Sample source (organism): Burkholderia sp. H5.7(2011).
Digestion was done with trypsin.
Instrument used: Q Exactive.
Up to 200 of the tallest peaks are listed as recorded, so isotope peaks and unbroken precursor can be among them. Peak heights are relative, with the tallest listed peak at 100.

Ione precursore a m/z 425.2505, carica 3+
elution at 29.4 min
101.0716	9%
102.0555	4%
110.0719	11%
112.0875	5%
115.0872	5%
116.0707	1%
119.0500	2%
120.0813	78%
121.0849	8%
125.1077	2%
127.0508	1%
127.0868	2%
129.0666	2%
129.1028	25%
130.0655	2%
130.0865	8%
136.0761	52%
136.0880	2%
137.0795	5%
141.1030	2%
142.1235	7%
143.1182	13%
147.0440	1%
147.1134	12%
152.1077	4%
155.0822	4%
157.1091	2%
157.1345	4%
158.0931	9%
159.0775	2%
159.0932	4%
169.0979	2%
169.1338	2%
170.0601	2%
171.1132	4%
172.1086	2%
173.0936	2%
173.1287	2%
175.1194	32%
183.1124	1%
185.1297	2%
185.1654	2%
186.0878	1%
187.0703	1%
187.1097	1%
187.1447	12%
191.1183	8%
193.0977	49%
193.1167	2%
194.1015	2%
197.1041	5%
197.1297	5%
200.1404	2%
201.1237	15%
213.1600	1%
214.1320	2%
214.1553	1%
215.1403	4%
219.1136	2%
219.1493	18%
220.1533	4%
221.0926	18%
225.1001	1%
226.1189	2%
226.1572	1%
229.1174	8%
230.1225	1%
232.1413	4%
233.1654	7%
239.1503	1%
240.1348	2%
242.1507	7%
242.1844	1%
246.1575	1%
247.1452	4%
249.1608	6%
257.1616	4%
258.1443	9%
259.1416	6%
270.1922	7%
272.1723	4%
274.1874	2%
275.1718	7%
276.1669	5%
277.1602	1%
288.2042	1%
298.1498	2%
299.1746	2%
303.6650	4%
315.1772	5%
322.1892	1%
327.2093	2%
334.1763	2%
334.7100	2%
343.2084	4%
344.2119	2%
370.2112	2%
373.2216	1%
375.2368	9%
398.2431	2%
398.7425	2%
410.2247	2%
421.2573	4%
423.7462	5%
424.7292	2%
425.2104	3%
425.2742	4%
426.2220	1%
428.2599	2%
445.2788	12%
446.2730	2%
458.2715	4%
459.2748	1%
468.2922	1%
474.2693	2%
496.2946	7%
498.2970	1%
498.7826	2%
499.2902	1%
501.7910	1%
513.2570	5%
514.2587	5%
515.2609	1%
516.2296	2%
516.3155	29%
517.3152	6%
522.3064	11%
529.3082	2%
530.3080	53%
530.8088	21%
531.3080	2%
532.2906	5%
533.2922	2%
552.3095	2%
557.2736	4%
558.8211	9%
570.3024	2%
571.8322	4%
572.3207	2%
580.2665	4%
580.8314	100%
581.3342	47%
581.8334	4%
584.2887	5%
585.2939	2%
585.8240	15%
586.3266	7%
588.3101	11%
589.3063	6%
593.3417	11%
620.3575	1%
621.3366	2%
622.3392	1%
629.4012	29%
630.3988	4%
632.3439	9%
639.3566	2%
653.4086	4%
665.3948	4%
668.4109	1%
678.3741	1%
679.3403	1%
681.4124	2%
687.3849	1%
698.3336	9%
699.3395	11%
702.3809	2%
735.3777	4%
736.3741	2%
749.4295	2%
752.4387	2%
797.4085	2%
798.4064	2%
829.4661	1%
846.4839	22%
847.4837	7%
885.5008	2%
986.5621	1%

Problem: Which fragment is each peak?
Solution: imm. R-NH3 (112.0875); imm. F (120.0813); imm. F 13C (121.0849); y1-H2O (157.1091); y1-NH3 (158.0931); y1 (175.1194); a2 (187.1447); b2-H2O (197.1297); b2 (215.1403); y2-NH3 (259.1416); y2 (276.1669); internal TGR (315.1772); y3 (375.2368); b4 (428.2599); y4 (522.3064); y10++ (530.3080); y10++ 13C (530.8088); y10++ 13C2 (531.3080); y11-H2O++ (571.8322); y11-NH3++ (572.3207); y11++ (580.8314); y11++ 13C (581.3342); y11++ 13C2 (581.8334); y5 (593.3417); a7 (653.4086); b7 (681.4124); y7 (749.4295); b8 (752.4387); y8-NH3 (829.4661); y8 (846.4839); y8 13C (847.4837)

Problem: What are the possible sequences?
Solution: LTGRPGVAFVTR 0.99

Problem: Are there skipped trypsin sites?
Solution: None were missed.

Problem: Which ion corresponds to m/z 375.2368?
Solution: The peak at m/z 375.2368 comes from y3, that is, the last 3 residues (VTR), charge 1+.

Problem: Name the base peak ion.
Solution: At m/z 580.8314 the ion is y11++, which denotes the last 11 residues (TGRPGVAFVTR), charge 2+.